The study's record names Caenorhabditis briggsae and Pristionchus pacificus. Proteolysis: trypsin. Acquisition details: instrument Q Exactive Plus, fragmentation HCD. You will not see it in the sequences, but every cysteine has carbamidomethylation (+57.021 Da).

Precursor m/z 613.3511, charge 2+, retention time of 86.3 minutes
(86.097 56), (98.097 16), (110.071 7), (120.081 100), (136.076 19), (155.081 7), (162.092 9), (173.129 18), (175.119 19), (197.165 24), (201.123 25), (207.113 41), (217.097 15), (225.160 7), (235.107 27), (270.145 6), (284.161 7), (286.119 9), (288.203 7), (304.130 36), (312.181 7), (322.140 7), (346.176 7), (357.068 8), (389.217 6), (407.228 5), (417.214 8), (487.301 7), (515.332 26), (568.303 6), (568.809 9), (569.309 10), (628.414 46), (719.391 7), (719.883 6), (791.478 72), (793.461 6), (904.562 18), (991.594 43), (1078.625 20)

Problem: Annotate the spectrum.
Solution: y1 at 175.119, y2 at 288.203, y4 at 515.332, y5 at 628.414, y6 at 791.478, y7 at 904.562, y8 at 991.594, y9 at 1078.625, b2 at 235.107, b3 at 322.140, b2-H2O at 217.097, b3-H2O at 304.130, b4-H2O at 417.214, a2 at 207.113, int(SL-CO) at 173.129, int(SL) at 201.123, imm(L/I) at 86.097, imm(F) at 120.081, imm(Y) at 136.076

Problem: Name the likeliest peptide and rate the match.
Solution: FSSLYINLLR
Conf.: almost certain, 99%
Not ruled out: none in contention

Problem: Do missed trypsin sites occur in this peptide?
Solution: No, none.